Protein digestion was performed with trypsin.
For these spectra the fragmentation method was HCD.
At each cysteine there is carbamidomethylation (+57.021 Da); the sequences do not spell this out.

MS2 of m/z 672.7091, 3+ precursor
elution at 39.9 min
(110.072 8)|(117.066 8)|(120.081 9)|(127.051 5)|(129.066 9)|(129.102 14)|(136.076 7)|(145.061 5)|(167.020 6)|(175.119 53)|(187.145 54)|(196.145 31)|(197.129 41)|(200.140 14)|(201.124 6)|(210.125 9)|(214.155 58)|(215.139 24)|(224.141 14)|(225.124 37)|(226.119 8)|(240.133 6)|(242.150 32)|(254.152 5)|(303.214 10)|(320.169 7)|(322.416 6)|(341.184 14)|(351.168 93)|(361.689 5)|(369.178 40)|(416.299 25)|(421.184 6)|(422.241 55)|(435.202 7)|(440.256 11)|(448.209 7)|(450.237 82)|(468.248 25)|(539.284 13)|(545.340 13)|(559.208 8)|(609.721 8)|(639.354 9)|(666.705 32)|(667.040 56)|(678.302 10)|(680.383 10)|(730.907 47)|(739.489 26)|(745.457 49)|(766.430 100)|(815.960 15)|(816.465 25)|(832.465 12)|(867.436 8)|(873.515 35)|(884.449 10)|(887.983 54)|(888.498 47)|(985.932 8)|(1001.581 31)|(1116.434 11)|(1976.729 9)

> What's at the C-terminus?
Arginine (R).

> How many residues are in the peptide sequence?
Residues: 19.

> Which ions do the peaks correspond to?
175.119 = y1 +R, 303.214 = y2 +K, 416.299 = y3 +L, 545.340 = y4 +E, 745.457 = y6 +SL, 873.515 = y7 +Q, 1001.581 = y8 +Q, 680.383 = y12++, 730.907 = y13++ +T, 766.430 = y14++ +A, 815.960 = y15++ +V, 887.983 = y17++ +GS, 242.150 = b2 +QL, 200.140 = y3-NH3++, 224.141 = b2-H2O, 225.124 = b2-NH3, 369.178 = b4-NH3, 468.248 = b5-NH3, 539.284 = b6-NH3, 884.449 = b10-H2O, 214.155 = a2, 666.705 = precursor-H2O+++, 117.066 = int. GS-CO, 127.051 = int. GS-H2O, 145.061 = int. GS, 187.145 = int. TL-CO, 197.129 = int. TL-H2O, 201.124 = int. SL, 215.139 = int. TL, 667.040 = precursor-H2O+++ iso1, 816.465 = y15++ iso1

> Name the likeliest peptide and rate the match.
{"QLGSVATGSTLQQSLELKR": "firm"}

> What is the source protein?
Gamma-tubulin complex component 2 (TUBGCP2, Q9BSJ2), residues 140 to 158.

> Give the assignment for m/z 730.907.
That's y13++ at m/z 730.907, in other words the last 13 residues (TGSTLQQSLELKR), charge 2+.

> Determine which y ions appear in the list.
y1, y2, y3, y4, y6, y7, y8, y12, y13, y14, y15 and y17.

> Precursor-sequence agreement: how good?
m/z (calc) = 672.7076; error = +2.2 ppm.